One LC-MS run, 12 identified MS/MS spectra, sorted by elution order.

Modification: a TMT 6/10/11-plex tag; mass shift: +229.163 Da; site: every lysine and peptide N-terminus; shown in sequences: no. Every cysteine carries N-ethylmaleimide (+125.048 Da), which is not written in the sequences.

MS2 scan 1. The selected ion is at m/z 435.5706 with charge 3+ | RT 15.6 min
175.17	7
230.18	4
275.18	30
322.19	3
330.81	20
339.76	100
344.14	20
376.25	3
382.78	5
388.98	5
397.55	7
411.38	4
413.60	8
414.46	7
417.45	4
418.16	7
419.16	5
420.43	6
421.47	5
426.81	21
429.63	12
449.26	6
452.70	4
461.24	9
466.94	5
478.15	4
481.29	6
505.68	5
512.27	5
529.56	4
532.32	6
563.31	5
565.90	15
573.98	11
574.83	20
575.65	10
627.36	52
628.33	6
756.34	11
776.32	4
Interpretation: NPADEAFRR
P(correct): 99%
Chemical formula: C53[13C]4H90N17[15N]O17 | Monoisotopic mass: 1303.6836 Da | Precursor mass error: +4.9 ppm | Backbone bonds with an ion: 6 of 8 | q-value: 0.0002 | Measured neutral mass: 1303.690 Da | Order not shown by the fragments: P2-A3, F7-R8
Fragment ions:
339.76	y5^2
627.36	b4
275.18	y4^2
344.14	b1
330.81	y5-H2O^2
565.90	b8^2
429.63	p-H2O^3
756.34	b5
461.24	y3-NH3
175.17	y1
628.33	b4+i
481.29	y8^2
512.27	b3
478.15	y3

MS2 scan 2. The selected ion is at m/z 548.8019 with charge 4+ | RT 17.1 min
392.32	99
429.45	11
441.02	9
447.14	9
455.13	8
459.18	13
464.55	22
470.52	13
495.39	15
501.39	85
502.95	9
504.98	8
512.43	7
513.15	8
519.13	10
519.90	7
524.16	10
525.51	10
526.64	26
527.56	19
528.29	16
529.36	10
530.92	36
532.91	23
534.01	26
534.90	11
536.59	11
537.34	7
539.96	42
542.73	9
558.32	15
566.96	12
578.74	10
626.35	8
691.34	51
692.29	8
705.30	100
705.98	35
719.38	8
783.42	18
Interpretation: SATSDIRPGHSAPQVVQGR
P(correct): 99%
Chemical formula: C89[13C]4H155N30[15N]O30 | Monoisotopic mass: 2191.1661 Da | Precursor mass error: +5.7 ppm | Backbone bonds with an ion: 3 of 18 | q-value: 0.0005 | Measured neutral mass: 2191.178 Da | Order not shown by the fragments: S1-D5, I6-A12, P13-V15, V16-R19
Fragment ions:
705.30	b12^2
392.32	y7^2
501.39	y14^3
691.34	b5
539.96	y10^2 or y15^3
783.42	y7
459.18	y4
692.29	b5+i
626.35	b10^2 or y18^3

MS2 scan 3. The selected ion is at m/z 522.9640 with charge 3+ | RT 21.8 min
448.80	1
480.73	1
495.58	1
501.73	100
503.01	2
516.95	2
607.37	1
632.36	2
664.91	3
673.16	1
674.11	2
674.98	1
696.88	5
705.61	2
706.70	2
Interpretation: KM(+15.99)PEFGVER
P(correct): 90%
Chemical formula: C64[13C]8H117N15[15N]2O19S | Monoisotopic mass: 1565.8641 Da | Precursor mass error: +3.8 ppm | Backbone bonds with an ion: 1 of 8 | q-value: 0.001 | Measured neutral mass: 1565.870 Da | Order not shown by the fragments: K1-E8
Fragment ions:
696.88	b8^2
516.95	p-H2O^3

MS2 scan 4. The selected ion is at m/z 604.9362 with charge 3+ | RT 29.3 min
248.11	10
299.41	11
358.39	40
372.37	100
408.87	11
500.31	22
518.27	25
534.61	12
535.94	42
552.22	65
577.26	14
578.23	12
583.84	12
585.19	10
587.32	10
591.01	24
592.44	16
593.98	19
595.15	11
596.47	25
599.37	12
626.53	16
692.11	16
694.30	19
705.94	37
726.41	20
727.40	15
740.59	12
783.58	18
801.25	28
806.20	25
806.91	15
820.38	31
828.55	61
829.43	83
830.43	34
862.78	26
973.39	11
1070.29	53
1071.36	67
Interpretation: MRPEPGGCCCR
P(correct): 90%
Chemical formula: C71[13C]4H118N21[15N]O22S4 | Monoisotopic mass: 1811.7778 Da | Precursor mass error: +4.9 ppm | Backbone bonds with an ion: 3 of 10 | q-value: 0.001 | Measured neutral mass: 1811.787 Da | Order not shown by the fragments: M1-E4, G6-C9, C10-R11
Fragment ions:
372.37	b4^2
1070.29	y7
535.94	y7^2
705.94	b9^2
596.47	b3-H2O
500.31	b2-NH3
726.41	b4-NH3
973.39	y6

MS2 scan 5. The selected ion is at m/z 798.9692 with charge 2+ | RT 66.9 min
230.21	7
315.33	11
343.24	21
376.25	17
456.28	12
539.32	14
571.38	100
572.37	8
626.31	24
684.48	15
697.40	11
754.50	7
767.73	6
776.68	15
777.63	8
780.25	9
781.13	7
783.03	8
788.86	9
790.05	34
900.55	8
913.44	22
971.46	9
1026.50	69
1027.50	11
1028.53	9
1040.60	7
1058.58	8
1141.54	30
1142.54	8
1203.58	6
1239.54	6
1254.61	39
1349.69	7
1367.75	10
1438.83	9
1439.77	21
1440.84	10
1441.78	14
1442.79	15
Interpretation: ILDLDTASYK
P(correct): 99%
Chemical formula: C67[13C]8H123N13[15N]2O22 | Monoisotopic mass: 1595.9176 Da | Precursor mass error: +3.9 ppm | Backbone bonds with an ion: 8 of 9 | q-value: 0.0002 | Measured neutral mass: 1595.924 Da | Order not shown by the fragments: D5-T6
Fragment ions:
571.38	b3 or y8^2
1026.50	y7
1254.61	y9
790.05	p-H2O^2
1141.54	y8
626.31	y3
913.44	y6
343.24	b1
376.25	y1
684.48	b4
539.32	y2
456.28	b2
697.40	y4
315.33	a1
1027.50	y7+i
971.46	b7
900.55	b6
1058.58	b8
1142.54	y8+i
1040.60	b8-H2O
1203.58	b9-H2O

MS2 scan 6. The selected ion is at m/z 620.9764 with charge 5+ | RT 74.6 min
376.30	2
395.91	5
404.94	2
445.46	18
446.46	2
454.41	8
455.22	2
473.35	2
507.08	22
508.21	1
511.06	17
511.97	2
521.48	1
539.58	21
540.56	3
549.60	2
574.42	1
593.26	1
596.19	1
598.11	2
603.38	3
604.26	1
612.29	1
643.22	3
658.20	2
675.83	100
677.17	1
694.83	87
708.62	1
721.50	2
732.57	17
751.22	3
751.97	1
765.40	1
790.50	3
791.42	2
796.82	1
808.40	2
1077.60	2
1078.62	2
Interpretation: ALPPLSVLGPPPPKPNRPPNVDLTR
P(correct): 90%
Chemical formula: C137[13C]8H240N36[15N]2O36 | Monoisotopic mass: 3099.8327 Da | Precursor mass error: +4.2 ppm | Backbone bonds with an ion: 5 of 24 | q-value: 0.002 | Measured neutral mass: 3099.846 Da | Order not shown by the fragments: A1-V7, P11-N20, V21-R25
Fragment ions:
675.83	b12-H2O^2 or y16^3
694.83	y17^3
539.58	b9^2
511.06	b3 or b8^2
732.57	y18^3
454.41	b7^2
643.22	y15^3
790.50	b6-H2O
603.38	y5
791.42	b6-H2O+i
604.26	y5+i

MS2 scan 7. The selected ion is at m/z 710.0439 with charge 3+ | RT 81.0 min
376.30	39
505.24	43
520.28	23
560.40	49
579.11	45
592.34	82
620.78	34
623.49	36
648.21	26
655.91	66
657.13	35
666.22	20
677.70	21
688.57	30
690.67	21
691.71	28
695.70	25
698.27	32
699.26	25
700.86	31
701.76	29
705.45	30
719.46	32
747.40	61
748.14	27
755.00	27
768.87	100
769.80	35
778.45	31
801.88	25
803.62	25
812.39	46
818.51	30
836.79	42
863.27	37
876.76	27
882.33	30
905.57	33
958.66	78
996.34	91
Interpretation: RFGEYNSNISPEEK
P(correct): 95%
Chemical formula: C88[13C]8H148N22[15N]2O30 | Monoisotopic mass: 2127.1002 Da | Precursor mass error: +4.5 ppm | Backbone bonds with an ion: 7 of 13 | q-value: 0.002 | Measured neutral mass: 2127.110 Da | Order not shown by the fragments: R1-E4, S7-I9, S10-P11
Fragment ions:
996.34	b6
655.91	b9^2
812.39	b12^2
505.24	y2
376.30	y1
719.46	b4
705.45	y10^2
882.33	b5
818.51	y5
748.14	b11^2
876.76	b13^2
803.62	b12-H2O^2

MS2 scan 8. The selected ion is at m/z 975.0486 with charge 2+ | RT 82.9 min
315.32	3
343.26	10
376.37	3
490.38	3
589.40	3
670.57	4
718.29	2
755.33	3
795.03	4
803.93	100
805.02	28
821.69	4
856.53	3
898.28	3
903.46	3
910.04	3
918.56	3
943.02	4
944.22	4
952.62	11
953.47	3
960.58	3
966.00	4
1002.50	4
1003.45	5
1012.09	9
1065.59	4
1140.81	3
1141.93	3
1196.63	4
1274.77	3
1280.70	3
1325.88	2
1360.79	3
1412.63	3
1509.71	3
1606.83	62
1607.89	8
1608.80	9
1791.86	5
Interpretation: IPPSEMFLSEVNK
P(correct): 99%
Chemical formula: C83[13C]8H147N17[15N]2O25S | Monoisotopic mass: 1948.0745 Da | Precursor mass error: +4.2 ppm | Backbone bonds with an ion: 10 of 12 | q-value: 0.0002 | Measured neutral mass: 1948.083 Da | Order not shown by the fragments: S4-E5, L8-S9
Fragment ions:
803.93	y12^2
1606.83	y12
343.26	b1
1607.89	y12+i
1003.45	a7
795.03	y12-H2O^2
1196.63	y8
966.00	p-H2O^2
1065.59	y7
490.38	y2
376.37	y1
1509.71	y11
1412.63	y10
315.32	a1
755.33	y11^2
856.53	a6
589.40	y3
1360.79	b10
918.56	y6
718.29	y4

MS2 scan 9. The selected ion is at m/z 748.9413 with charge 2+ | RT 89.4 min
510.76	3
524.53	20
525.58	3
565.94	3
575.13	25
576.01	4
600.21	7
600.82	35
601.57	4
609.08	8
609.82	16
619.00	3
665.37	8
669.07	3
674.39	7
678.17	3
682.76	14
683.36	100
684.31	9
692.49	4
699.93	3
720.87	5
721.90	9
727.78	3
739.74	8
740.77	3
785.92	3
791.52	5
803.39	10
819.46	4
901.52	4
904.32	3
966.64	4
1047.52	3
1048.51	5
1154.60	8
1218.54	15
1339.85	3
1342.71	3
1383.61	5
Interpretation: LSYILFVQER
P(correct): 90%
Chemical formula: C68[13C]4H114N15[15N]O18 | Monoisotopic mass: 1495.8602 Da | Precursor mass error: +5.3 ppm | Backbone bonds with an ion: 3 of 9 | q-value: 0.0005 | Measured neutral mass: 1495.868 Da | Order not shown by the fragments: S2-L5, V7-R10
Fragment ions:
575.13	b3-H2O
1154.60	y9
576.01	b3-H2O+i
819.46	b5
966.64	b6
1047.52	b7-H2O

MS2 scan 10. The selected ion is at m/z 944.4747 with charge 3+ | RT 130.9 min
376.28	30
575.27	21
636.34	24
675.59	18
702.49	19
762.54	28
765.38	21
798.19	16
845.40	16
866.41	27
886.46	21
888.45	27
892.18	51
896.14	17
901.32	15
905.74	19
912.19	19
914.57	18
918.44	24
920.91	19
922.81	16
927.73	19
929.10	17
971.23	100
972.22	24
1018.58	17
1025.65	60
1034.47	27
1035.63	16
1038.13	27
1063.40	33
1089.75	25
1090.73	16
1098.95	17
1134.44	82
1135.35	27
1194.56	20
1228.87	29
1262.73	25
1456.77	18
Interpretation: SSQQDINFINFTCLTEMEK
P(correct): 90%
Chemical formula: C118[13C]8H197N27[15N]2O40S2 | Monoisotopic mass: 2830.3923 Da | Precursor mass error: +3.5 ppm | Backbone bonds with an ion: 8 of 18 | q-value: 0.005 | Measured neutral mass: 2830.402 Da | Order not shown by the fragments: S1-I6, N7-F8, N10-F11, T12-L14, M17-E18
Fragment ions:
376.28	y1
1228.87	b18^2
762.54	b11^2
866.41	y5
1034.47	b15^2
888.45	b6
1262.73	b9
1089.75	b16-H2O^2
636.34	y3
575.27	b8^2
765.38	y4
1098.95	b16^2

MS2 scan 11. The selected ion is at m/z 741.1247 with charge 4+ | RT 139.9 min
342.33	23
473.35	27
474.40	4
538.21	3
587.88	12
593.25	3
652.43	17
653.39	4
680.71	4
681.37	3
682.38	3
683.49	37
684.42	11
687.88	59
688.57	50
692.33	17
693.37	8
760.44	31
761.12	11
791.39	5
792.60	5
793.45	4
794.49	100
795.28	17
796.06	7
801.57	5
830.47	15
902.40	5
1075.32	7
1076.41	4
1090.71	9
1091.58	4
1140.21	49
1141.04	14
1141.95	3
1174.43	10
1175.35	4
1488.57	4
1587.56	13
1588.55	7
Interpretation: ECMCEVEGQVPCPGLVPLPK
P(correct): 90%
Chemical formula: C125[13C]8H211N27[15N]2O38S4 | Monoisotopic mass: 2960.4562 Da | Precursor mass error: +4.6 ppm | Backbone bonds with an ion: 9 of 19 | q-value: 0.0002 | Measured neutral mass: 2960.470 Da | Order not shown by the fragments: E1-E5, P11-L15, P17-L18, P19-K20
Fragment ions:
794.49	b10^2
687.88	y10^2
1140.21	b16^2
683.49	y4
473.35	y2
342.33	y4^2
652.43	b7^2
830.47	y13^2
1587.56	b10
587.88	b6^2
684.42	y4+i
1174.43	b6
1090.71	b15^2
1588.55	b10+i
1075.32	b5
801.57	y12^2
474.40	y2+i
1175.35	b6+i
680.71	b8^2
1076.41	b5+i
1488.57	b9
538.21	b5^2

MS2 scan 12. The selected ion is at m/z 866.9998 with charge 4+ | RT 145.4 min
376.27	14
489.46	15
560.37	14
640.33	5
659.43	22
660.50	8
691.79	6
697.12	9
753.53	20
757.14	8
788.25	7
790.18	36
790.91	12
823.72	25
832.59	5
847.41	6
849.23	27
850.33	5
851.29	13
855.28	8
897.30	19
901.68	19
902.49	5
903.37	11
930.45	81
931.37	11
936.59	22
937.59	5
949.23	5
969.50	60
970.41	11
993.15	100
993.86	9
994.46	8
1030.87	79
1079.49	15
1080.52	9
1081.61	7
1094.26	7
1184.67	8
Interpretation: VEEGVPQVLVLISAGPSSDEIRDSVVALK
P(correct): 90%
Chemical formula: C148[13C]8H264N36[15N]2O49 | Monoisotopic mass: 3463.9543 Da | Precursor mass error: +4.5 ppm | Backbone bonds with an ion: 8 of 28 | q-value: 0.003 | Measured neutral mass: 3463.970 Da | Order not shown by the fragments: V1-V10, S13-A14, G15-V25
Fragment ions:
823.72	b14-H2O^2
659.43	y4
753.53	b12^2
901.68	y15^2
489.46	y2
376.27	y1
560.37	y3
697.12	b11^2
660.50	y4+i
691.79	y18^3
832.59	b14^2
640.33	b10^2

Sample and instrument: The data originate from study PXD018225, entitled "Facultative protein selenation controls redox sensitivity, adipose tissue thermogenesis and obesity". Taxon: Mus musculus. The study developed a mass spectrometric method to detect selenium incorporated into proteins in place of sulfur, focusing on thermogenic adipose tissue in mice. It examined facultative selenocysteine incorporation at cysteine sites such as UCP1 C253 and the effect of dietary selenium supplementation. Protease: trypsin. Data were collected with CID fragmentation on LTQ Orbitrap Velos. Fragment m/z values are accurate only to about 0.5.